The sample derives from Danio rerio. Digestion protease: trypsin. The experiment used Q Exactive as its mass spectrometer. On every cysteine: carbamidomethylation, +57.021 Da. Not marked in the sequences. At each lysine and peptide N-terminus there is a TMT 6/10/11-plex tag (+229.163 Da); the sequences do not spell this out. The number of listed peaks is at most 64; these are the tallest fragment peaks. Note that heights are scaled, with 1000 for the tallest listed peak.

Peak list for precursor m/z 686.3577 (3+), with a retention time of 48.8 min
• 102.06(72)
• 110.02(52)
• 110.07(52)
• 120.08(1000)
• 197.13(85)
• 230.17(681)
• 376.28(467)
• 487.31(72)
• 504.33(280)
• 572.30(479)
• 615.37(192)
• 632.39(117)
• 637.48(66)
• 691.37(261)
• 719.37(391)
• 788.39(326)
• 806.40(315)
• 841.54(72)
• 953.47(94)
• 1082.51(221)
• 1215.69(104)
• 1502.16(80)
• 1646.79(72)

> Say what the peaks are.
- 120.08: Imm-F
- 230.17: whole tag
- 572.30: b5
- 376.28: y1
- 719.37: b6
- 788.39: b7-H2O
- 806.40: b7
- 504.33: y2
- 691.37: a6
- 1082.51: b9
- 615.37: y3-NH3
- 632.39: y3
- 953.47: b8
- 102.06: Imm-E
- 487.31: y2-NH3

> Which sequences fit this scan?
- GGNGGFSFELTEQQK (very high)

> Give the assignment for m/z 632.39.
The m/z 632.39 peak is y3, meaning the last 3 residues (QQK), charge 1+.